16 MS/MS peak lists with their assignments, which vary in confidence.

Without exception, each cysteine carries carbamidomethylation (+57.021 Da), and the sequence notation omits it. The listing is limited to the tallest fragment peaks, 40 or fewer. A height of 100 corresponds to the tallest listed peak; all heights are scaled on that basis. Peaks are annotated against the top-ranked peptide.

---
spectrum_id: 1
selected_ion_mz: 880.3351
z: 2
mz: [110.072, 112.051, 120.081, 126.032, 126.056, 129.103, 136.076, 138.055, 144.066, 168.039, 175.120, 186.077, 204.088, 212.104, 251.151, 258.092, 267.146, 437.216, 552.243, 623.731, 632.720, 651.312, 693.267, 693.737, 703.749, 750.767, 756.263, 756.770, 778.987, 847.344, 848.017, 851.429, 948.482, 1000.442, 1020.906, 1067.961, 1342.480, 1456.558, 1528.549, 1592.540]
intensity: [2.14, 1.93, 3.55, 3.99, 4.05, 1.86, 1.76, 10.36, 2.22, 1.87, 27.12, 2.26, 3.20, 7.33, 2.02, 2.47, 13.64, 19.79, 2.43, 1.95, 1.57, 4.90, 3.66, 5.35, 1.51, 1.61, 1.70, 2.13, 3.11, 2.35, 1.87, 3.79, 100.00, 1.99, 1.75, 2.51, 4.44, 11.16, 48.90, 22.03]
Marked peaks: none
Likeliest peptide: no confident match

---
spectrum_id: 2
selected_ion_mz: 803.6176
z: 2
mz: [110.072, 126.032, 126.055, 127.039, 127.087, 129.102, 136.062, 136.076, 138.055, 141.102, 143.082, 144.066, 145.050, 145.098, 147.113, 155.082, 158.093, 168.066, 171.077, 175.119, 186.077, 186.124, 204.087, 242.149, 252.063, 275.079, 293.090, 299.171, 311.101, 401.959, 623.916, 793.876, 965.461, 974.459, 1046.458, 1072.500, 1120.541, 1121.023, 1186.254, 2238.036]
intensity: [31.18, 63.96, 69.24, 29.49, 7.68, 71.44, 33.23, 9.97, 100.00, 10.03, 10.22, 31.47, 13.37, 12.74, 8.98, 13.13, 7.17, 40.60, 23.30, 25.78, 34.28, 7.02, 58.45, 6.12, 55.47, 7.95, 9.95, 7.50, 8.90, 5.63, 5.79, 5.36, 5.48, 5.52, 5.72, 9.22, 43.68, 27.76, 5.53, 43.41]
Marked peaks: none
Likeliest peptide: unknown

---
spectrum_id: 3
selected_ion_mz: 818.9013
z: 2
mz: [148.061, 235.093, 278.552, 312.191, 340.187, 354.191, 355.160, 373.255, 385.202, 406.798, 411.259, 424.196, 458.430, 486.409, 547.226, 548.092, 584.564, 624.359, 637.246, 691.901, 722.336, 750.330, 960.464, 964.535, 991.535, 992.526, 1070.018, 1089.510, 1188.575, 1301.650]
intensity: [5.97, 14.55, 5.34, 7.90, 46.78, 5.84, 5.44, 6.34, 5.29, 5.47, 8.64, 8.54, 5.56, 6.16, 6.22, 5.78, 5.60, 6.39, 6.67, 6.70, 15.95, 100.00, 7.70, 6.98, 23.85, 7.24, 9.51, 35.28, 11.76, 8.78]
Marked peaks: none
Likeliest peptide: no reliable match

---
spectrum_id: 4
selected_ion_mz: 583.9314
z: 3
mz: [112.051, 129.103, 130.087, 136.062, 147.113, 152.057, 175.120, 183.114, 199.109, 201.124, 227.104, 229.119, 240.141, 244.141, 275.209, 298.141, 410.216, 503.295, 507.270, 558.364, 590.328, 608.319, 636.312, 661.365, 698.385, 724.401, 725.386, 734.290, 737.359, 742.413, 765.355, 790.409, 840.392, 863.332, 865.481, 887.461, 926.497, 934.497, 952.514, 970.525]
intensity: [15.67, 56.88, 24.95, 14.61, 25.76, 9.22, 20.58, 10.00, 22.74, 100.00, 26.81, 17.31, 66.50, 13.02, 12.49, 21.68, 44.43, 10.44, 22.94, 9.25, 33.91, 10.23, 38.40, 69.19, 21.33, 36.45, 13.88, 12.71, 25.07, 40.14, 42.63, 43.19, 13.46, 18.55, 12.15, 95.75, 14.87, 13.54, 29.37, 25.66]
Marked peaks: none
Likeliest peptide: no confident match

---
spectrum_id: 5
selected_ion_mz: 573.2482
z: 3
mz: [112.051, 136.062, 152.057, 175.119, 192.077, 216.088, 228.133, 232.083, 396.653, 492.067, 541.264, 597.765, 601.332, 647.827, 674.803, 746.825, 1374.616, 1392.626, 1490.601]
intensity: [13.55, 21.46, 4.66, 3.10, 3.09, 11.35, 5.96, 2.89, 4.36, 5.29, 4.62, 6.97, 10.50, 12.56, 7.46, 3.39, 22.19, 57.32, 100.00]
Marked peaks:
1490.601 → y12
1392.626 → y12-H3PO4
601.332 → y5
597.765 → y10-H3PO4^2
228.133 → b3
175.119 → y1
Likeliest peptide: GGIPTS[+79.9663]SRNS[+79.9663]PISER, 0.35 or GGIPTSS[+79.9663]RNS[+79.9663]PISER, 0.35 or GGIPTS[+79.9663]S[+79.9663]RNSPISER, 0.05 or something unlisted, 0.25

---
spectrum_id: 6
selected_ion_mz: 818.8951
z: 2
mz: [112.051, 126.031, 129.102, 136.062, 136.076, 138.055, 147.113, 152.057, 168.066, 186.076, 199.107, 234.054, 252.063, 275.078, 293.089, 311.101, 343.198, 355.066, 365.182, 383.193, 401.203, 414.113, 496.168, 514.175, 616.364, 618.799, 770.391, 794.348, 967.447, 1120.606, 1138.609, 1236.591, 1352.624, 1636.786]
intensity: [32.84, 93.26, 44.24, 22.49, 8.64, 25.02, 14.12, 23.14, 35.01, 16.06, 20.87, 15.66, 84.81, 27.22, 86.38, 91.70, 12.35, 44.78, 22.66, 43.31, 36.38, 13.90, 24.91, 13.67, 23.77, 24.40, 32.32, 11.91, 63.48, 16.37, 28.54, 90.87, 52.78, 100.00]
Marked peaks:
1636.786 → p
1236.591 → y12
967.447 → y9
129.102 → y1-H2O
383.193 → b4-H2O
401.203 → b4
1138.609 → y12-H3PO4
618.799 → y12^2
616.364 → y6
199.107 → b2
147.113 → y1
Likeliest peptide: TPTTPATPSS[+79.9663]PTGTLK, 0.80 or TPTTPATPS[+79.9663]SPTGTLK, 0.05

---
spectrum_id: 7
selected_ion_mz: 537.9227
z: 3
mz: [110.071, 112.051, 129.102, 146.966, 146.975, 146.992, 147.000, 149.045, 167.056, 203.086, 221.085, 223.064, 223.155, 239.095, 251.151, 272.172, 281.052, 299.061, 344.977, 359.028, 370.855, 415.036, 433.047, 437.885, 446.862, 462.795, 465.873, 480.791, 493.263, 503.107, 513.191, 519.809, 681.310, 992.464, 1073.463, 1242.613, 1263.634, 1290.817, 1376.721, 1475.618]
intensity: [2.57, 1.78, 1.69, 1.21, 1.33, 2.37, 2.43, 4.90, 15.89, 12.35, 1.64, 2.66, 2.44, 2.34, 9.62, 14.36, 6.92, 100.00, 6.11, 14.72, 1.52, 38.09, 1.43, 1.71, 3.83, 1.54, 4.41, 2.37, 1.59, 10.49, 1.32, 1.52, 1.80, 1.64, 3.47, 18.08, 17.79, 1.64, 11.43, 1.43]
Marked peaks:
1242.613 → b12-H3PO4
1263.634 → y12-H3PO4
272.172 → y2
1376.721 → y13-H3PO4
251.151 → b2
110.071 → H immonium
223.155 → a2
681.310 → y12^2
Likeliest peptide: HLTGGHGYRPPS[+79.9663]PR, 0.50 or HLT[+79.9663]GGHGYRPPSPR, 0.05 or something unlisted, 0.45

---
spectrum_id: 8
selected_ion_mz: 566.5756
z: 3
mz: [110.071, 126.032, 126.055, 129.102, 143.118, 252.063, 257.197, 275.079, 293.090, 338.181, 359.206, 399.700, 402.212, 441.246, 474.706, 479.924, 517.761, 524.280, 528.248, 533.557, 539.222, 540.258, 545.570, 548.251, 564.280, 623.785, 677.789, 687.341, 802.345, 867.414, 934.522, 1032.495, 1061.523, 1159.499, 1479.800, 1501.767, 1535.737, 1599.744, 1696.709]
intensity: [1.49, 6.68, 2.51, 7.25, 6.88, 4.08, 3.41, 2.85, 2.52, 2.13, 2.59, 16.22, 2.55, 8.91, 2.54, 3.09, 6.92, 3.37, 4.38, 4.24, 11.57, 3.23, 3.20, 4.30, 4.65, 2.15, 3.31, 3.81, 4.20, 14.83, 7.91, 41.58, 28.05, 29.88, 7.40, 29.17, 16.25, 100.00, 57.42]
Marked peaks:
1159.499 → y9
1061.523 → y9-H3PO4
399.700 → y6^2
867.414 → y7-H3PO4
539.222 → b4
441.246 → b4-H3PO4
129.102 → b2^2
564.280 → y4
802.345 → b7-H3PO4
257.197 → b2
110.071 → H immonium
Likeliest peptide: KKS[+79.9663]DPPS[+79.9663]PHIM[+15.9949]ER, 0.90
PTMs: phosphorylation on S3, phosphorylation on S7 and oxidation on M11 | Calculated mass: 1696.7045 Da | Bond coverage: 4 of 12

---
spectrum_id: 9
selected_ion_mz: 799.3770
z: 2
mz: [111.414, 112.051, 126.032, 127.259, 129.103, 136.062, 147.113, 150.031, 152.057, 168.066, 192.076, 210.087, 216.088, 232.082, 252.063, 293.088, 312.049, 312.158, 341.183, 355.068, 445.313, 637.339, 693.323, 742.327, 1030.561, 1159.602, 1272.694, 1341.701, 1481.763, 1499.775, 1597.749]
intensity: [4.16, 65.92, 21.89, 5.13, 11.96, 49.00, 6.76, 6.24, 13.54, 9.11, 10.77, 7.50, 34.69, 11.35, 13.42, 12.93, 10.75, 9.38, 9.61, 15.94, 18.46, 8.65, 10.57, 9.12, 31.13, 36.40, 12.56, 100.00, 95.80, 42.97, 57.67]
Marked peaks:
1341.701 → y12-H2O
1597.749 → p
1159.602 → y10
1030.561 → y9
445.313 → y4
1272.694 → y11
129.103 → y1-H2O
341.183 → b4-H3PO4
147.113 → y1
Likeliest peptide: AS[+79.9663]SIEQDNLDGIKK, 0.55 or ASS[+79.9663]IEQDNLDGIKK, 0.35

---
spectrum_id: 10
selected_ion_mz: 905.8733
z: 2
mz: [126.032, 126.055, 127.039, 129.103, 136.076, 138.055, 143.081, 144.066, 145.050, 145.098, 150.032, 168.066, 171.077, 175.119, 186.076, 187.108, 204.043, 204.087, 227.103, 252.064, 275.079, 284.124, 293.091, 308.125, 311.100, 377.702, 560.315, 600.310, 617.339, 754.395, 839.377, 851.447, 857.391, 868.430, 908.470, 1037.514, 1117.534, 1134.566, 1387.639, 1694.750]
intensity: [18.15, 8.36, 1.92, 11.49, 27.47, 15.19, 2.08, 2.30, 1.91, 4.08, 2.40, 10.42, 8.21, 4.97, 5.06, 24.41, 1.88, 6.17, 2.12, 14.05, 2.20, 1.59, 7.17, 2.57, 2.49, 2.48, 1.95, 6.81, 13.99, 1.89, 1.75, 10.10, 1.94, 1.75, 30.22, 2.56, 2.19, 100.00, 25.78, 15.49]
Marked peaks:
1134.566 → y11
908.470 → y9
136.076 → Y immonium
617.339 → y6
851.447 → y8
600.310 → y6-NH3
175.119 → y1
308.125 → b3
1037.514 → y10
1117.534 → y11-NH3
227.103 → internal PE
560.315 → y5
754.395 → y7
284.124 → internal PEG
Likeliest peptide: SGYS[+79.9663]SDPEGPHGGTLNR, 0.50 or SGYSS[+79.9663]DPEGPHGGTLNR, 0.40 or S[+79.9663]GYSSDPEGPHGGTLNR, 0.05

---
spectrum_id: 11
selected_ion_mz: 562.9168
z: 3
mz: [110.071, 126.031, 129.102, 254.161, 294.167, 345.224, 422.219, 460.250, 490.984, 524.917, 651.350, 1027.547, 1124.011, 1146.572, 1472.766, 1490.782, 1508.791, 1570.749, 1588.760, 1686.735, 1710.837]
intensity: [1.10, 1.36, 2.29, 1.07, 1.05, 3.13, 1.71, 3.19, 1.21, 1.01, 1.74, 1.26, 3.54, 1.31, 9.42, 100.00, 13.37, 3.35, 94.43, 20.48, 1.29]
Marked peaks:
1686.735 → p
460.250 → y4
345.224 → y3
422.219 → y8-H3PO4^2
110.071 → H immonium
294.167 → b2
Likeliest peptide: HRLS[+79.9663]TAGS[+79.9663]EKDLGR, 0.65 or HRLST[+79.9663]AGS[+79.9663]EKDLGR, 0.25

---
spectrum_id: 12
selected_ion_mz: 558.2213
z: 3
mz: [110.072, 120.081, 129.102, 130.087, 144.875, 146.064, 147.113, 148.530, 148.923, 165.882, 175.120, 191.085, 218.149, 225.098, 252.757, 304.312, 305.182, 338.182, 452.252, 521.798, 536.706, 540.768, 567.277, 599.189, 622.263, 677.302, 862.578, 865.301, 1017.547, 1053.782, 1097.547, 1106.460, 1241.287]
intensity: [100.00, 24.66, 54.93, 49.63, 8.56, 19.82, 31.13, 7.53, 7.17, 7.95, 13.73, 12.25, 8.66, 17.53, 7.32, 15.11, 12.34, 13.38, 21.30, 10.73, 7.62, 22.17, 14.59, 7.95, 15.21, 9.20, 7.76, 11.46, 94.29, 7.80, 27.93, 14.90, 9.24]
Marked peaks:
110.072 → H immonium
129.102 → y1-H2O
130.087 → y1-NH3
147.113 → y1
120.081 → F immonium
452.252 → y4
225.098 → internal HS
622.263 → y11-H3PO4^2
1106.460 → y10-H3PO4
567.277 → y5
338.182 → internal SLH
305.182 → y3
191.085 → a2
218.149 → y2
Likeliest peptide: MSLHSHDS[+79.9663]MDFSAK, 0.70 or MSLHS[+79.9663]HDSMDFSAK, 0.30

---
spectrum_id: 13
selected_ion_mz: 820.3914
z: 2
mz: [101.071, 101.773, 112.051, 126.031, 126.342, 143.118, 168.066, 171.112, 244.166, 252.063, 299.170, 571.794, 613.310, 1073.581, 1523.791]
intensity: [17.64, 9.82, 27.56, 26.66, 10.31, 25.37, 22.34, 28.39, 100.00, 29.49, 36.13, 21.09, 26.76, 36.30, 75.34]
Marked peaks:
244.166 → y2
1073.581 → y10
299.170 → b3
171.112 → b2
143.118 → a2
571.794 → y11-H3PO4^2
101.071 → Q immonium
Likeliest peptide: GIQTS[+79.9663]PSGM[+15.9949]ITNIPK, 0.90
PTMs: phosphorylation on S5 and oxidation on M9 | Calculated mass: 1638.7688 Da | Bond coverage: 4 of 14

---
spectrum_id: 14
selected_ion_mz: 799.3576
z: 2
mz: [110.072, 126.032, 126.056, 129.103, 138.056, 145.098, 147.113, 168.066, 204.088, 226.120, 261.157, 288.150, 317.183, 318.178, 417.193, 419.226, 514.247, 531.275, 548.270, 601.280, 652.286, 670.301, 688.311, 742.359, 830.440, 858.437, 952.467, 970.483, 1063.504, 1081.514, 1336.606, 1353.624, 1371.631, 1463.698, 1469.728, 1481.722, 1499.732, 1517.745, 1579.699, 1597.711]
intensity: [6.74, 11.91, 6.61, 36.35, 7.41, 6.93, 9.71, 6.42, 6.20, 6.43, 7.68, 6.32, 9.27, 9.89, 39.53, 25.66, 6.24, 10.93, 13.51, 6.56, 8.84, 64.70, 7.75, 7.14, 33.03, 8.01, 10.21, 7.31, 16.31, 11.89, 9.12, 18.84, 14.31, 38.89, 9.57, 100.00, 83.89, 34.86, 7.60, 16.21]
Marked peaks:
670.301 → b6-H3PO4
417.193 → b3
129.103 → y1-H2O
830.440 → y8
419.226 → y4
1353.624 → b13-H3PO4
1597.711 → p
548.270 → y5
1081.514 → b10-H3PO4
952.467 → b9-H3PO4
318.178 → y3
147.113 → y1
261.157 → y2
601.280 → b5
288.150 → b2
514.247 → b4
Likeliest peptide: RMEPSS[+79.9663]PGKETGNK, 0.98
PTMs: phosphorylation on S6 | Calculated mass: 1596.6967 Da | Bond coverage: 10 of 13

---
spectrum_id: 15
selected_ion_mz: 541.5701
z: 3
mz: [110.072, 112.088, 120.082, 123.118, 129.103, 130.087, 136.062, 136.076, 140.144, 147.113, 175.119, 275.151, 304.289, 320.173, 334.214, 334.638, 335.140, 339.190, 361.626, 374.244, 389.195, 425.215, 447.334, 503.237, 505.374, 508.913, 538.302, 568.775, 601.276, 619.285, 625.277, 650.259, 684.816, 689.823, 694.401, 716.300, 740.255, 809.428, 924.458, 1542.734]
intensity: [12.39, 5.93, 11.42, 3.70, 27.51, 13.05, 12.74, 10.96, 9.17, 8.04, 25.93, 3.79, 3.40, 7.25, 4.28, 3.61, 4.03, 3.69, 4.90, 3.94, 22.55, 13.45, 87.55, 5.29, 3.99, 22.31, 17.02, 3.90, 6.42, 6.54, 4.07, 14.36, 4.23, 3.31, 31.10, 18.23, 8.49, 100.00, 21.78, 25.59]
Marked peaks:
809.428 → y6
694.401 → y5
175.119 → y1
389.195 → b3-H3PO4
508.913 → p-H3PO4^3
924.458 → y7
716.300 → b6-H3PO4
538.302 → y4
425.215 → y3
136.076 → Y immonium
320.173 → b2
601.276 → b5-H3PO4
112.088 → R-NH3 immonium
684.816 → y11-H3PO4^2
568.775 → y9^2
339.190 → y5-NH3^2
Likeliest peptide: RYS[+79.9663]PDDDRISYR, 0.99
PTMs: phosphorylation on S3 | Calculated mass: 1621.6886 Da | Bond coverage: 8 of 11

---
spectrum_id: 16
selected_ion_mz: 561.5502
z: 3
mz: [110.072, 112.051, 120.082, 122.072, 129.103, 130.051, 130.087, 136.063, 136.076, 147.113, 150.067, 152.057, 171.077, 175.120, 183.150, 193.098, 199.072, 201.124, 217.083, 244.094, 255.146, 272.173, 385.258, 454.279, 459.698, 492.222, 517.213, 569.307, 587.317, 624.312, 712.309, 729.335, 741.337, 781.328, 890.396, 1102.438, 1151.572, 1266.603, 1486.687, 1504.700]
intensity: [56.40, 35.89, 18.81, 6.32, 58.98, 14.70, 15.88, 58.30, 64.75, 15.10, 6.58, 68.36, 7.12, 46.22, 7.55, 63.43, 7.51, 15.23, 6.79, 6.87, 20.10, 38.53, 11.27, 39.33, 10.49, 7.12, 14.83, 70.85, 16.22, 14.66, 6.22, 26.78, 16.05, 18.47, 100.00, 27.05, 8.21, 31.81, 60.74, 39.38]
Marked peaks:
569.307 → y5-H3PO4
136.076 → Y immonium
193.098 → a2
110.072 → H immonium
175.120 → y1
454.279 → y4-H3PO4
272.173 → y2
255.146 → y2-NH3
781.328 → b7-H3PO4
517.213 → b9-H3PO4^2
385.258 → y3
459.698 → b8-H3PO4^2
492.222 → b4
712.309 → b6
Likeliest peptide: GYDRYGS[+79.9663]HDS[+79.9663]LPR, 0.99
PTMs: phosphorylation on S7 and phosphorylation on S10 | Calculated mass: 1681.6287 Da | Bond coverage: 5 of 12

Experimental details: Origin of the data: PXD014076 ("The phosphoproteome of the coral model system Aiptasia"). Species sampled: Exaiptasia diaphana. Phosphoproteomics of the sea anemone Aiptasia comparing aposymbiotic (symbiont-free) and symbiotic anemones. Digested with trypsin. The software merged each recognised isotope cluster into one peak at charge 1.